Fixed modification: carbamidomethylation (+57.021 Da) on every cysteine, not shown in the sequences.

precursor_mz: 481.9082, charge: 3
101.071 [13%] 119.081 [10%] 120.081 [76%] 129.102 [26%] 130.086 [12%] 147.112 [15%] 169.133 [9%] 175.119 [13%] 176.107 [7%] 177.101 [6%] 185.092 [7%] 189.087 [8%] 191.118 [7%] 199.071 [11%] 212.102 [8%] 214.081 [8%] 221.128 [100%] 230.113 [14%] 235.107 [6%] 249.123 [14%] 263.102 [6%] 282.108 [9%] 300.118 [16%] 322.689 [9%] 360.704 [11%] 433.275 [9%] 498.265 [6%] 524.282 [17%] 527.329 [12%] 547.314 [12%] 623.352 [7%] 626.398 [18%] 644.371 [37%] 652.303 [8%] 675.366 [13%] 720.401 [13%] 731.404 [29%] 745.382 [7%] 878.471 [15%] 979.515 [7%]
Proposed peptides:
  TFDTTFSPNTGKK: confident
PTMs: none | Error: -1.0 ppm | Matched intensity: 62% | Precursor neutral mass: 1442.703 Da | Order not shown by the fragments: T1-F2, D3-T4, T10-K12
What each peak is: 120.081 is immonium F | 129.102 is y1-H2O | 130.086 is y1-NH3 | 147.112 is y1 | 185.092 is internal SP | 212.102 is internal PN | 221.128 is a2 | 235.107 is internal FS | 249.123 is b2 | 263.102 is internal FD | 322.689 is y6^2 | 433.275 is y4 | 498.265 is internal PNTGK | 547.314 is y5 | 644.371 is y6 | 731.404 is y7 | 878.471 is y8 | 979.515 is y9

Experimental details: Sample source (organism): Homo sapiens. Experimental condition: run type: fraction series; strain: MHCC97H; material: cells; health: hepatocellular carcinoma; method: Q Exactive, data-dependent LC-MS/MS. Fragment ions were generated by HCD.